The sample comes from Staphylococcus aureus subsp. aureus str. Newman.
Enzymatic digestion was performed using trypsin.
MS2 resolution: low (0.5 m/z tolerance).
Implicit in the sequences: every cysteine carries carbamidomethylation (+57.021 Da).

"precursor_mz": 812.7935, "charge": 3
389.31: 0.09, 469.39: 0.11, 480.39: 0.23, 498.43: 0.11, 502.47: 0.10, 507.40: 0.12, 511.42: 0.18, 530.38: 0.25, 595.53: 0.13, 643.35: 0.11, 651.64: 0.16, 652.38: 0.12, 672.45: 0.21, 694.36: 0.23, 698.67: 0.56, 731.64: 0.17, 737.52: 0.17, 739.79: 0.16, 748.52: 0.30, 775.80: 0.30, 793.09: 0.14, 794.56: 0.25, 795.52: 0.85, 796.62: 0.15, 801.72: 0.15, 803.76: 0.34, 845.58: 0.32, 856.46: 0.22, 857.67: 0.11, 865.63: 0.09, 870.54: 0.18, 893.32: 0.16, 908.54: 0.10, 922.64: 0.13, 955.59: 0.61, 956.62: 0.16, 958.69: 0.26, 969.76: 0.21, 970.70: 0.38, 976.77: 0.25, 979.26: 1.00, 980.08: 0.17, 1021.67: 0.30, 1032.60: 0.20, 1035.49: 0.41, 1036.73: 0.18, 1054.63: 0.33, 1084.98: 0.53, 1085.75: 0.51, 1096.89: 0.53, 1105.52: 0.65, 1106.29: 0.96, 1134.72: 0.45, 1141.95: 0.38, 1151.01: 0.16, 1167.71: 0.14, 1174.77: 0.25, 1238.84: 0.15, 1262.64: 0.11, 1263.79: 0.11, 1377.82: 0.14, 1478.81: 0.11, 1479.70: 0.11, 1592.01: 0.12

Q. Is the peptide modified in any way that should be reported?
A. Modified: yes (a heavy SILAC label on R6, a heavy SILAC label on K15 and a heavy SILAC label on K20).

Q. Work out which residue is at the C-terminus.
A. It is lysine (K).

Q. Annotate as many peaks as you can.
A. y4 at 480.39, y5 at 595.53, y6 at 731.64, y7 at 845.58, y8 at 958.69, y9²⁺ at 530.38, y10 at 1174.77, y16²⁺ at 976.77, y18²⁺ at 1105.52, b8 at 1021.67, b8²⁺ at 511.42, b9 at 1134.72, b10 at 1262.64, b11 at 1377.82, b12 at 1478.81, b12²⁺ at 739.79, b13 at 1592.01, b16²⁺ at 979.26, b17²⁺ at 1035.49, b18²⁺ at 1084.98, b19²⁺ at 1141.95, b6-NH3 at 748.52, a6 or y18³⁺ at 737.52, b10 M+1 at 1263.79, b12 M+1 at 1479.70

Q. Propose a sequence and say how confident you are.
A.
1. IIEENR[+10.0083]QQIQDTLNK[+8.0142]DIVIK[+8.0142]: 99%